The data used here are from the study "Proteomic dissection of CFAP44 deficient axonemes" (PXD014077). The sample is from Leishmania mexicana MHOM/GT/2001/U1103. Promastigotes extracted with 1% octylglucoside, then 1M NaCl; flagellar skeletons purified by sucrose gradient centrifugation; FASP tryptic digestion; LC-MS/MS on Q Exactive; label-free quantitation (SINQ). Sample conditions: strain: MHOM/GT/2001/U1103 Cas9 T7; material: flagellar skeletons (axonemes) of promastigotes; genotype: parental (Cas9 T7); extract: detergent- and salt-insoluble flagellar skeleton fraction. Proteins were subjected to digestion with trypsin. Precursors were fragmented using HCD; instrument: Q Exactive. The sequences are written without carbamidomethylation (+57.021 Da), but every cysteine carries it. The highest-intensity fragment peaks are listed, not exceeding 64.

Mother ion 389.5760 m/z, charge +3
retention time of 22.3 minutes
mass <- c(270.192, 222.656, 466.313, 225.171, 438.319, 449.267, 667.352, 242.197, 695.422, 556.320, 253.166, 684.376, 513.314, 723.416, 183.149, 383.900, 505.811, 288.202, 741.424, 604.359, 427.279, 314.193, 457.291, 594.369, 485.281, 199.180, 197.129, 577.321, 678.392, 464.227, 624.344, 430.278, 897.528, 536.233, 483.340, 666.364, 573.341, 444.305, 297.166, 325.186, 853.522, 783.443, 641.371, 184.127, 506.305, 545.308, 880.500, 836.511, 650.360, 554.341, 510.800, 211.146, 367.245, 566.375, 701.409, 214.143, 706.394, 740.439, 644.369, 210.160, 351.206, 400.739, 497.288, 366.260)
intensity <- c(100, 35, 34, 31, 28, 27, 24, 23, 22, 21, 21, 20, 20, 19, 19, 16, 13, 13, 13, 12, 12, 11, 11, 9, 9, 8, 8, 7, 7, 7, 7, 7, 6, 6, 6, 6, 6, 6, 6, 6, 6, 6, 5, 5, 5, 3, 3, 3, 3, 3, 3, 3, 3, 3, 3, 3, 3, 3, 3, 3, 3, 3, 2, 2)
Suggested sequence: RLPVQEIRR [almost certain]
Modifications: none
Chemical formula: C50H91N19O13
Monoisotopic mass: 1165.7044 Da
Mass error: +1.5 ppm
Share of listed intensity explained: 67%
Taxon: Leishmania mexicana
Observed mass: 1165.706 Da
Explained peaks:
* 183.149 = LP-CO internal
* 184.127 = b3²⁺
* 197.129 = PV internal
* 211.146 = LP internal
* 214.143 = y3-NH3²⁺
* 222.656 = y3²⁺
* 242.197 = a2
* 253.166 = b2-NH3
* 270.192 = b2
* 314.193 = y2-NH3
* 325.186 = PVQ internal
* 351.206 = y5²⁺
* 367.245 = b3
* 383.900 = parent-NH3³⁺
* 400.739 = y6²⁺
* 427.279 = y3-NH3
* 438.319 = a4
* 444.305 = y3
* 449.267 = y7²⁺
* 466.313 = b4
* 505.811 = y8²⁺
* 556.320 = y4-NH3
* 566.375 = a5
* 573.341 = y4
* 594.369 = b5
* 684.376 = y5-NH3
* 695.422 = a6
* 701.409 = y5
* 706.394 = b6-NH3
* 723.416 = b6
* 783.443 = y6-NH3
* 880.500 = y7-NH3
* 897.528 = y7